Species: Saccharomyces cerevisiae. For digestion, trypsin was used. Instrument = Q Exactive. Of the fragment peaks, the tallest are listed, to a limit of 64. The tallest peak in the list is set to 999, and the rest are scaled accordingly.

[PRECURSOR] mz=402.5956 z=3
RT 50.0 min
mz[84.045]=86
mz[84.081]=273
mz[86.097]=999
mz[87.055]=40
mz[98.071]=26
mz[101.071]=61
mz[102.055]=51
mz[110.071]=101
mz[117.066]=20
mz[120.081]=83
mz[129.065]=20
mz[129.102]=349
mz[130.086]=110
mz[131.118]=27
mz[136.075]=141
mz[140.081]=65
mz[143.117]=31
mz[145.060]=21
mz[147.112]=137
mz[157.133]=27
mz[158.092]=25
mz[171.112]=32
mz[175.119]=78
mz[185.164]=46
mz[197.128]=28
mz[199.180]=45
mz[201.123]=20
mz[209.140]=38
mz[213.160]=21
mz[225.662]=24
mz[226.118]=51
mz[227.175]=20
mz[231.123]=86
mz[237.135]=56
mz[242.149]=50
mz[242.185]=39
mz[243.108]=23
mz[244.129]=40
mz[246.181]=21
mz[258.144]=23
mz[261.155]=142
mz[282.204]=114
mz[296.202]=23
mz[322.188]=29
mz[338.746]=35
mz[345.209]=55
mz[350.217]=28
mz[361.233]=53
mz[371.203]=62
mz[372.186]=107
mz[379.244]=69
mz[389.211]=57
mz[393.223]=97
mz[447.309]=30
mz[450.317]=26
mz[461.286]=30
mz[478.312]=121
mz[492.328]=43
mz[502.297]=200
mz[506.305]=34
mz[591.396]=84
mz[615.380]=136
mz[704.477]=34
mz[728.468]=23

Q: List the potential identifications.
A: LKHVIILQNK (99%)

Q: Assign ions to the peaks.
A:
84.045 → immonium Q-NH3
84.081 → immonium K-NH3
86.097 → immonium L/I
87.055 → immonium N
101.071 → immonium Q
110.071 → immonium H
129.102 → y1-H2O+
130.086 → y1-NH3+
147.112 → y1+
185.164 → int VI-CO
199.180 → int II-CO
209.140 → int HV-CO
213.160 → int VI
227.175 → int II
237.135 → int HV
242.149 → int LQ
242.185 → b2+
243.108 → int QN
244.129 → y2-NH3+
261.155 → y2+
296.202 → b5++
350.217 → int HVI
361.233 → b3-H2O+
371.203 → y3-H2O+
372.186 → y3-NH3+
379.244 → b3+
389.211 → y3+
450.317 → a4+
461.286 → b4-NH3+
478.312 → b4+
502.297 → y4+
591.396 → b5+
615.380 → y5+
704.477 → b6+
728.468 → y6+